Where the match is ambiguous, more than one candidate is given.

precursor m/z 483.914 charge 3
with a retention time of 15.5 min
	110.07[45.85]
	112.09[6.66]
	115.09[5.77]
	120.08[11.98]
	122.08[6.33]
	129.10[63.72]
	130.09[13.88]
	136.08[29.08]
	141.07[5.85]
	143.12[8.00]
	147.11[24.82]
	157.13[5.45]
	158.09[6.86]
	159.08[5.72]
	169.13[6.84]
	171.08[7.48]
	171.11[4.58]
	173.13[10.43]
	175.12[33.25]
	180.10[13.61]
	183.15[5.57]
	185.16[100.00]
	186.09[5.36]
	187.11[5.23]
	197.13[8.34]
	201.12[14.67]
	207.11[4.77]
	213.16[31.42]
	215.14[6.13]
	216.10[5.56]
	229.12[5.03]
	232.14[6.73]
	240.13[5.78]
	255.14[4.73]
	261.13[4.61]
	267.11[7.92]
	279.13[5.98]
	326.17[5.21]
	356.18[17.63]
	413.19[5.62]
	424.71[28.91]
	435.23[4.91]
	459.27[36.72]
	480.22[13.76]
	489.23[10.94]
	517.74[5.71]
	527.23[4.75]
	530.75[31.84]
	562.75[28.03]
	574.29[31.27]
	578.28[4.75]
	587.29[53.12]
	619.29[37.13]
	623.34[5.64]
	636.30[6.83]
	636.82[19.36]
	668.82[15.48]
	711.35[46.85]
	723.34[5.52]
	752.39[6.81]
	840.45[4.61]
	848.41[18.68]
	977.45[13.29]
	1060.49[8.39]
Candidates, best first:
1. IVIM(+15.99)EHHDGGIGR [99%]
Calculated monoisotopic mass: 1448.7194 Da; Bond coverage: 10 of 12
Assignments: {"185.16": "a2", "587.29": "y11-CH4SO++", "711.35": "y7", "110.07": "H immonium", "619.29": "y11++", "459.27": "y5", "175.12": "y1", "530.75": "y10-CH4SO++", "213.16": "b2", "574.29": "y6", "424.71": "y8++", "562.75": "y10++", "636.82": "y12-CH4SO++", "848.41": "y8", "356.18": "y7++", "668.82": "y12++", "480.22": "y9-H2O++", "977.45": "y9", "489.23": "y9++", "1060.49": "y10-CH4SO", "143.12": "internal GI-CO", "267.11": "internal EH", "158.09": "y1-NH3", "232.14": "y2", "112.09": "R-NH3 immonium", "279.13": "y6-NH3++", "413.19": "y11+++", "527.23": "internal IM(+15.99)EH", "261.13": "internal IM(+15.99)", "171.11": "internal GI"}

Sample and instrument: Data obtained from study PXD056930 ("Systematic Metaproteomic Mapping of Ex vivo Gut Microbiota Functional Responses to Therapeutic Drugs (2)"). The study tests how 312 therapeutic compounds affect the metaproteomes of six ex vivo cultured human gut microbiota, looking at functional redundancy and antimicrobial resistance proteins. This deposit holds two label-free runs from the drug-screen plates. The peptides come from proteins digested with trypsin. Mass spectrometer Orbitrap Exploris 480, fragmentation HCD.